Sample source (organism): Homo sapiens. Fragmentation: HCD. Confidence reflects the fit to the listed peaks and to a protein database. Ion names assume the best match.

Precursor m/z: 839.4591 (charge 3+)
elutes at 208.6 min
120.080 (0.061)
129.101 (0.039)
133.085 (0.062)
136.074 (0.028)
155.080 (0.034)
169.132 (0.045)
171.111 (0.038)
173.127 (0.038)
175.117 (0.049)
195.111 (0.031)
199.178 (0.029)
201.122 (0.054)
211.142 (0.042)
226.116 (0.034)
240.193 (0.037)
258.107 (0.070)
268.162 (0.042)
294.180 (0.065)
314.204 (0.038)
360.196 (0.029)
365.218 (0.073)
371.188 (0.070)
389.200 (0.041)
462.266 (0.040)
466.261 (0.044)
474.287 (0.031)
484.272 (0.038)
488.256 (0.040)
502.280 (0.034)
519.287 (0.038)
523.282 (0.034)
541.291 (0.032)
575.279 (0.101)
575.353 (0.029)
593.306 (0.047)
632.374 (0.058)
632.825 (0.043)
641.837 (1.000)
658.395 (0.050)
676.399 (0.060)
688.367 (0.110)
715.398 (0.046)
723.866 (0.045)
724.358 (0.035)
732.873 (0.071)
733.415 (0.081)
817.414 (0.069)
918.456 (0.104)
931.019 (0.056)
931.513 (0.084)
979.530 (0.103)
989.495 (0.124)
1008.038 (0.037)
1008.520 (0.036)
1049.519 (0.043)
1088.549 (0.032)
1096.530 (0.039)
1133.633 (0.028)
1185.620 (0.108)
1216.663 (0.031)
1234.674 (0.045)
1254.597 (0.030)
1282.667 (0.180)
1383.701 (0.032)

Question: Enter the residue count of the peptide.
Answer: It has 25 residues.

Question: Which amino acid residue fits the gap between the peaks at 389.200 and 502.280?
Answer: The interval measures 113.080 and matches leucine or isoleucine (L/I), residue mass 113.084.

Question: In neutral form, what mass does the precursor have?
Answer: 2515.355 Da, i.e. (m/z − 1.00728) × 3.

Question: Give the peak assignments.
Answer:
y12^2	641.837
y12	1282.667
y9	989.495
y6	688.367
y11	1185.620
y8	918.456
y19^2	979.530
y5	575.279
y18^2 13C	931.513
internal LGPP	365.218
b4-18	371.188
b3-18	258.107
y7	817.414
internal PPV	294.180
y18^2	931.019
internal SL	201.122
y1	175.117
y11^2	593.306
b13	1234.674
internal PPVAT	466.261
y12-18^2	632.825
internal LGP	268.162
b4	389.200
internal PPPGL	462.266
y4	488.256
internal SL-28	173.127
internal LG	171.111
internal SLL	314.204
b5-18	484.272
y20^2	1008.038
internal GP	155.080
b5	502.280
y13	1383.701
y10	1088.549
b6-18	541.291
a5	474.287
internal PP	195.111
b13-18	1216.663
internal PPPGLL	575.353
y3	360.196
b12	1133.633

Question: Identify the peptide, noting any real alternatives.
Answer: STSLLGPPPGLLTPPVATELSQNAR, probability 99%

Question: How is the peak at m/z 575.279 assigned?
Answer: You are looking at y5 at m/z 575.279, which corresponds to the last 5 residues (SQNAR), charge 1+.

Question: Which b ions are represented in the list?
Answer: b4, b5, b12 and b13.

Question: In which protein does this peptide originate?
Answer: Cell cycle and apoptosis regulator protein 2 (CCAR2, Q8N163), residues 23 to 47.